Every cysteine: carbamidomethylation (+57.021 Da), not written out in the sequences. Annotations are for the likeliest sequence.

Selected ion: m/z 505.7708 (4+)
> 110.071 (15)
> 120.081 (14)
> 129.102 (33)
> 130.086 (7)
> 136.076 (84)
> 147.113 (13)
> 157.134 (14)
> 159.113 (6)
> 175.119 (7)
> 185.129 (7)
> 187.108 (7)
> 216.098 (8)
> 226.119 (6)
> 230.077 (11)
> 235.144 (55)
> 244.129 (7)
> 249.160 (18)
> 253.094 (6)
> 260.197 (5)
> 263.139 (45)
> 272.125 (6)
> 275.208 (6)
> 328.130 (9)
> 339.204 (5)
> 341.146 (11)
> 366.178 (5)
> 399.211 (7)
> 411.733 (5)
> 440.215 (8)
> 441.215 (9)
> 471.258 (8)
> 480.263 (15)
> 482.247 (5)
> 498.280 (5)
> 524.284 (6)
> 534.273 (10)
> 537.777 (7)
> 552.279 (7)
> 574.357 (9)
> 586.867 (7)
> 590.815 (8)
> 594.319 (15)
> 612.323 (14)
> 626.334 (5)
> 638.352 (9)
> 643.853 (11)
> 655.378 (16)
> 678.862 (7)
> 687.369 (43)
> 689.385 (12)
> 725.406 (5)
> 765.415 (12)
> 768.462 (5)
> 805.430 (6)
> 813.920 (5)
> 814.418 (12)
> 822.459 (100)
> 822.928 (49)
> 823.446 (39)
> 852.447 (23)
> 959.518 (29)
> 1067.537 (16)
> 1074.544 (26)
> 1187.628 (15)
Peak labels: 822.459 -> y7, 136.076 -> imm(Y), 235.144 -> a2, 822.928 -> y15^2, 263.139 -> b2, 687.369 -> y12^2, 959.518 -> y8, 1074.544 -> y9, 480.263 -> y8^2, 594.319 -> y10^2, 110.071 -> imm(H), 1187.628 -> y10, 612.323 -> y5, 765.415 -> y14^2, 814.418 -> y15-NH3^2, 643.853 -> y11^2, 471.258 -> y8-H2O^2, 537.777 -> y9^2, 175.119 -> y1, 187.108 -> internal-VS, 678.862 -> y12-NH3^2, 399.211 -> y3, 244.129 -> internal-GVS, 226.119 -> internal-GVS-H2O, 253.094 -> internal-DH, 272.125 -> internal-N[+0.9840]GV, 159.113 -> internal-VS-CO, 805.430 -> y7-NH3, 366.178 -> internal-IDH, 725.406 -> y6, 813.920 -> y15-H2O^2, 411.733 -> y7^2, 498.280 -> y4
ID: VYIN[+0.9840]GVSVIDHPINVHSR
ID confidence: 99%
Lower-ranked matches: none close
Calculated monoisotopic mass: 2019.0538 Da
Precursor error: +0.2 ppm
Intensity explained: 65%
Observed mass: 2019.054 Da
Order taken from the database: V1-Y2, G5-V6, H16-S17

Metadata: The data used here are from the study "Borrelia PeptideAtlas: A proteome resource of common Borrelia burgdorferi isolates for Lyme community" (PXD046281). The sample material stems from Borreliella burgdorferi. Conditions of this sample: run type: fraction series; strain: B31-5A4; extract: total proteome, high pH reversed-phase fractionation; fraction: fraction 6.